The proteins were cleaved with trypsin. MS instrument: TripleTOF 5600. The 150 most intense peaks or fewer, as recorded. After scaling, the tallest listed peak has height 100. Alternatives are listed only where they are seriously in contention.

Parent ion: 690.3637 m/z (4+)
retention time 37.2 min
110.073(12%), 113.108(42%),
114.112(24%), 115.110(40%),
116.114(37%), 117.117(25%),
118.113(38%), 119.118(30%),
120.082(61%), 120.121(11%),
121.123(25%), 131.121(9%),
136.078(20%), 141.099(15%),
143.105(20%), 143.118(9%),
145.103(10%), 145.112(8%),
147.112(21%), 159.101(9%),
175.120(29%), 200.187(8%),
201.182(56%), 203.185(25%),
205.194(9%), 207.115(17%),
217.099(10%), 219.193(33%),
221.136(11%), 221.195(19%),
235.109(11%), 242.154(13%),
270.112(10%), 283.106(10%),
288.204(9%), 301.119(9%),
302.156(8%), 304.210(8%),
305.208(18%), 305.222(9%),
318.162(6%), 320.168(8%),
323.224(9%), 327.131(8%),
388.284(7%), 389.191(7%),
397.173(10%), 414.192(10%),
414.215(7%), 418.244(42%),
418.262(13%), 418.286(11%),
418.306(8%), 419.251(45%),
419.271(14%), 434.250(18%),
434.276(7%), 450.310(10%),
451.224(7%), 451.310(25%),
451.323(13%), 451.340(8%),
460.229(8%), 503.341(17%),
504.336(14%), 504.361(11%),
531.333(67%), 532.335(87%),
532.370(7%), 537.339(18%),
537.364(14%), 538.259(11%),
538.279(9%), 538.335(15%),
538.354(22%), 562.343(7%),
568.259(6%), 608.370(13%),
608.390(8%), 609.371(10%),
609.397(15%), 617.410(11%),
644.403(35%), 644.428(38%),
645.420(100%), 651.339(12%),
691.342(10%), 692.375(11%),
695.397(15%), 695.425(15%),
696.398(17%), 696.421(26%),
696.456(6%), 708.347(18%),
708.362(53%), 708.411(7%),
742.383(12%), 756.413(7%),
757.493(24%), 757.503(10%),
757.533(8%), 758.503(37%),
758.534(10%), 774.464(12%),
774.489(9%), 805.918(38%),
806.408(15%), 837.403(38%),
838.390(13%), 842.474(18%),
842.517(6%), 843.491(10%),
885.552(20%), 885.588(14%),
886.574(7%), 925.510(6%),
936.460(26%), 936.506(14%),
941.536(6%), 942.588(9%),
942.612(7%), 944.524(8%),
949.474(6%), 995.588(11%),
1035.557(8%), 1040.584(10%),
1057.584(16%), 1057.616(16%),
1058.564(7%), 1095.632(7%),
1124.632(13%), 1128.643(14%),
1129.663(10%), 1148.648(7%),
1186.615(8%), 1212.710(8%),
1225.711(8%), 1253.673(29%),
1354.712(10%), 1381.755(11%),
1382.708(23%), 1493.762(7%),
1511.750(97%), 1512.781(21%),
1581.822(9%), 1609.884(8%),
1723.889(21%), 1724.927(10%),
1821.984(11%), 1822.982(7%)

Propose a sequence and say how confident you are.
{"[iTRAQ8plex]-EK[iTRAQ8plex]EEEEEVLVVEGISFER": 0.99}

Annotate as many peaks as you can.
113.108 -> reporter ion | 114.112 -> reporter ion | 115.110 -> reporter ion | 116.114 -> reporter ion | 117.117 -> reporter ion | 118.113 -> reporter ion | 119.118 -> reporter ion | 120.121 -> reporter ion | 121.123 -> reporter ion | 175.120 -> y1 | 305.208 -> whole tag | 434.250 -> b1 | 451.224 -> y3 | 460.229 -> y8-NH3++ | 538.259 -> y4 | 651.339 -> y5 | 708.362 -> y6 | 805.918 -> b8++ | 837.403 -> y7 | 936.460 -> y8 | 995.588 -> b3 | 1124.632 -> b4 | 1253.673 -> b5 | 1354.712 -> a6 | 1382.708 -> b6 | 1493.762 -> b7-H2O | 1511.750 -> b7 | 1723.889 -> b9

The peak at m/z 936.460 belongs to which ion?
m/z 936.460 is due to y8, that is, the last 8 residues (VEGISFER), charge 1+.

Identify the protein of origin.
Tyrosinase copper-binding domain-containing protein (Ahy_B10g101017, A0A444WYG1), residues 389 to 406.

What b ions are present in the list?
b1, b3, b4, b5, b6, b7, b8 and b9.

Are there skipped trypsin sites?
1; cleavage was missed after K2.